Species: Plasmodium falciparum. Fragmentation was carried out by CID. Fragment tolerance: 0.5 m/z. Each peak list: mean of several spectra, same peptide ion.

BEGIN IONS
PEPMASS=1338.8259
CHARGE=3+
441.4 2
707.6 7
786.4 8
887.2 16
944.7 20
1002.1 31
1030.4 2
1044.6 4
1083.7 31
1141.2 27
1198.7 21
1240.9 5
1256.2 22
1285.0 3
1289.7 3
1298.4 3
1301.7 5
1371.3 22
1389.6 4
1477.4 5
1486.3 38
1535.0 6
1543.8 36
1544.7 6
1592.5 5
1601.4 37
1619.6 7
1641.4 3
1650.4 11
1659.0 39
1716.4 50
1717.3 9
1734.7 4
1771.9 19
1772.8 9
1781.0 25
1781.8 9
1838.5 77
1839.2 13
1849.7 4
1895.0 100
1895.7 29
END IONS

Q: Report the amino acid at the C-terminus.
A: The residue is lysine (K).

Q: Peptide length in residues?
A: Peptide length = 33 residues.

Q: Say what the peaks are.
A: y3 (441.4), y6 (786.4), y11++ (707.6), y14++ (887.2), y15++ (944.7), y16++ (1002.1), y17++ (1083.7), y18++ (1141.2), y19++ (1198.7), y20++ (1256.2), y22++ (1371.3), y24++ (1486.3), y25++ (1543.8), y26++ (1601.4), y28++ (1716.4), y29++ (1781.0), y30++ (1838.5), y31++ (1895.0), b9 (1044.6), b12 (1389.6), b14 (1619.6), b15 (1734.7), b16 (1849.7), b22++ (1301.7), b28-NH3++ or y27-NH3++ (1650.4), b28++ or y27++ (1659.0), y29-H2O++ or y29-NH3++ (1771.9)

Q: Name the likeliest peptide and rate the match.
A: IILDEDDDDDDDDDDDYDDEDDEINRDSEEMYK, probability 0.99

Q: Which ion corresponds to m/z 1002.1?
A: The peak at m/z 1002.1 belongs to y16++, i.e. the last 16 residues (DDEDDEINRDSEEMYK), charge 2+.

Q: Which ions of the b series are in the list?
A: b9, b12, b14, b15, b16 and b22.